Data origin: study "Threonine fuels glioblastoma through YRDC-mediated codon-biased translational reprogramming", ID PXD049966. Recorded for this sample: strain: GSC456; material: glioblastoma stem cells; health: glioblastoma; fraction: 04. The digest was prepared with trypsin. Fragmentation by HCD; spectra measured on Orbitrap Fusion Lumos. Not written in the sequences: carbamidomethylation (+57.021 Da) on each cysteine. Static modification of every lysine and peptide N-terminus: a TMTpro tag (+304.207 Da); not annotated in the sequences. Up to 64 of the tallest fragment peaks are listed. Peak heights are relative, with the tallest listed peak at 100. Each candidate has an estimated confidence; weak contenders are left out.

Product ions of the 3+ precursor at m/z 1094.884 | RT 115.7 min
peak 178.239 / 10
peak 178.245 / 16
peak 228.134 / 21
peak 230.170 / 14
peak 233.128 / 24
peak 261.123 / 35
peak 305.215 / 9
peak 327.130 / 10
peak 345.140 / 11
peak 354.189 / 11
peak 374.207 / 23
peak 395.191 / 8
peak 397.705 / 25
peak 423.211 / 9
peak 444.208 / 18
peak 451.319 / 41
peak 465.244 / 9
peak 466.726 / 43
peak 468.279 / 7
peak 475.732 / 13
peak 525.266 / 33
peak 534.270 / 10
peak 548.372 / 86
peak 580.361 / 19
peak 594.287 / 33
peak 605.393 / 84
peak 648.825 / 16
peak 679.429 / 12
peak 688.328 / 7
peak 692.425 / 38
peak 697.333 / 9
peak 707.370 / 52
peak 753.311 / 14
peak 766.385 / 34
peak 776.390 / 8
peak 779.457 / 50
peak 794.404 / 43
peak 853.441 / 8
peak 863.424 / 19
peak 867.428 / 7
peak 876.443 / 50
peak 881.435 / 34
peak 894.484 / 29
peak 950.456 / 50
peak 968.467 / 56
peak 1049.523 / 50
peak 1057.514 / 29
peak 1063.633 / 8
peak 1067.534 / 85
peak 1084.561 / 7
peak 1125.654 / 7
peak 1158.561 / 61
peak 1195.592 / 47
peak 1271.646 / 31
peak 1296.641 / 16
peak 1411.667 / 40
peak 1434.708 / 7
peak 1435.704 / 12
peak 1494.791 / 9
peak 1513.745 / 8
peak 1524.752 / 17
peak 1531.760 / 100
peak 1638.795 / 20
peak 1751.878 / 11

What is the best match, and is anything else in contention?
1) CELSSSVQTDINLPYLTM[Dioxidation]DSSGPK, probability 90%

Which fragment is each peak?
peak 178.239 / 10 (unknown)
peak 178.245 / 16 (unknown)
peak 228.134 / 21 (int. VQ)
peak 230.170 / 14 (unknown)
peak 233.128 / 24 (int. PY-CO)
peak 261.123 / 35 (int. PY)
peak 305.215 / 9 (intact tag)
peak 327.130 / 10 (int. QTD-H2O)
peak 345.140 / 11 (int. QTD)
peak 354.189 / 11 (unknown)
peak 374.207 / 23 (int. LPY)
peak 395.191 / 8 (unknown)
peak 397.705 / 25 (unknown)
peak 423.211 / 9 (unknown)
peak 444.208 / 18 (int. VQTD)
peak 451.319 / 41 (y_1)
peak 465.244 / 9 (b_1)
peak 466.726 / 43 (unknown)
peak 468.279 / 7 (unknown)
peak 475.732 / 13 (unknown)
peak 525.266 / 33 (unknown)
peak 534.270 / 10 (unknown)
peak 548.372 / 86 (y_2)
peak 580.361 / 19 (unknown)
peak 594.287 / 33 (b_2)
peak 605.393 / 84 (y_3)
peak 648.825 / 16 (unknown)
peak 679.429 / 12 (unknown)
peak 688.328 / 7 (unknown)
peak 692.425 / 38 (y_4)
peak 697.333 / 9 (unknown)
peak 707.370 / 52 (b_3)
peak 753.311 / 14 (int. PYLTM[Dioxidation]D)
peak 766.385 / 34 (y_11^2+)
peak 776.390 / 8 (b_4-H2O)
peak 779.457 / 50 (y_5)
peak 794.404 / 43 (b_4)
peak 853.441 / 8 (a_5)
peak 863.424 / 19 (b_5-H2O)
peak 867.428 / 7 (unknown)
peak 876.443 / 50 (unknown)
peak 881.435 / 34 (b_5)
peak 894.484 / 29 (y_6)
peak 950.456 / 50 (b_6-H2O)
peak 968.467 / 56 (b_6)
peak 1049.523 / 50 (b_7-H2O)
peak 1057.514 / 29 (y_7)
peak 1063.633 / 8 (unknown)
peak 1067.534 / 85 (b_7)
peak 1084.561 / 7 (unknown)
peak 1125.654 / 7 (unknown)
peak 1158.561 / 61 (y_8)
peak 1195.592 / 47 (b_8)
peak 1271.646 / 31 (y_9)
peak 1296.641 / 16 (b_9)
peak 1411.667 / 40 (b_10)
peak 1434.708 / 7 (y_10)
peak 1435.704 / 12 (y_10 isotope)
peak 1494.791 / 9 (unknown)
peak 1513.745 / 8 (y_11-H2O)
peak 1524.752 / 17 (b_11)
peak 1531.760 / 100 (y_11)
peak 1638.795 / 20 (b_12)
peak 1751.878 / 11 (b_13)

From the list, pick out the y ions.
y1, y2, y3, y4, y5, y6, y7, y8, y9, y10 and y11.

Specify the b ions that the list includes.
b1, b2, b3, b4, b5, b6, b7, b8, b9, b10, b11, b12 and b13.

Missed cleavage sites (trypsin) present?
None present.